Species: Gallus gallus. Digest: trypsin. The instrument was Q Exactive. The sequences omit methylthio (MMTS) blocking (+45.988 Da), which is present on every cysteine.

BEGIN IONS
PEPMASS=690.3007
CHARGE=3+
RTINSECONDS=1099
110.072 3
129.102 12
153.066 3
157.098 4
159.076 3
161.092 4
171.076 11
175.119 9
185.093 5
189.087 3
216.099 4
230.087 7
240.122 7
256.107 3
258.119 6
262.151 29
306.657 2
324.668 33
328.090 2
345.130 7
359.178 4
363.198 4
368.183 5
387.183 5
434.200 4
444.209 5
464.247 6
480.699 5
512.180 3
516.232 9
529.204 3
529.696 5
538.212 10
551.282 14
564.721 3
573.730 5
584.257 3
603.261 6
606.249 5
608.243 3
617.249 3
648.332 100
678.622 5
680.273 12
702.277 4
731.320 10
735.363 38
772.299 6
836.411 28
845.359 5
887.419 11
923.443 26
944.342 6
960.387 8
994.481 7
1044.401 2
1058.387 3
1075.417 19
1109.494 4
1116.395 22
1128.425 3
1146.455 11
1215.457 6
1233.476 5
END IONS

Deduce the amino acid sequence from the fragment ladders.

For the precursor at m/z 690.3007 in charge state 3+, the neutral mass is 2067.880 Da.

In the y series, reading runs from the C-terminus and begins at water plus a proton (19.018):
y1 175.119: +156.101 = R
y3 363.198: +188.079 = perhaps G + M, or S + T (order unknown)
y4 464.247: +101.049 = T
y5 551.282: +87.035 = S
y6 648.332: +97.050 = P
y7 735.363: +87.031 = S
y8 836.411: +101.048 = T
y9 923.443: +87.032 = S
y10 994.481: +71.038 = A
Delta (MH+ - last y): 1074.41 = a gap (residues unknown)

b-ion ladder, read starting at the N-terminus, from a single proton (1.007):
b? 387.183: +386.176 = a gap (residues unknown)
b? 516.232: +129.049 = E
b? 603.261: +87.029 = S
b? 731.320: +128.059 = Q
b? 845.359: +114.039 = N
b? 960.387: +115.028 = D
b? 1075.417: +115.030 = D
b? 1146.455: +71.038 = A
b? 1233.476: +87.021 = S

These steps get as far as {386.176}ESQNDDASTSPST{188.079}R, leaving the gaps open.

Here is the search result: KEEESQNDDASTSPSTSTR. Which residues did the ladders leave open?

Gap 386.176 -> KEE (386.180)
Gap 188.079 -> ST (188.080)
The whole peptide comes to 2067.883 Da, against 2067.880 measured.

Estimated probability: 0.99
Fragment matches: int(AS) = 159.08, int(ST-CO) = 161.09, int(ST-H2O) = 171.08, y1+ = 175.12, b3-H2O++ = 185.09, int(ST) = 189.09, int(SQ) = 216.10, y6++ = 324.67, y7-H2O++ = 359.18, y3+ = 363.20, y7++ = 368.18, b3+ = 387.18, y4+ = 464.25, b8++ = 480.70, b4+ = 516.23, b9-H2O++ = 529.20, b9-NH3++ = 529.70, b9++ = 538.21, y5+ = 551.28, b10-H2O++ = 564.72, b10++ = 573.73, b5+ = 603.26, b11-H2O++ = 608.24, b11++ = 617.25, y6+ = 648.33, b13-H2O++ = 702.28, b6+ = 731.32, y7+ = 735.36, y8+ = 836.41, b7+ = 845.36, y9+ = 923.44, b8+ = 960.39, y10+ = 994.48, b9-NH3+ = 1058.39, b9+ = 1075.42, b10+ = 1146.46, b11+ = 1233.48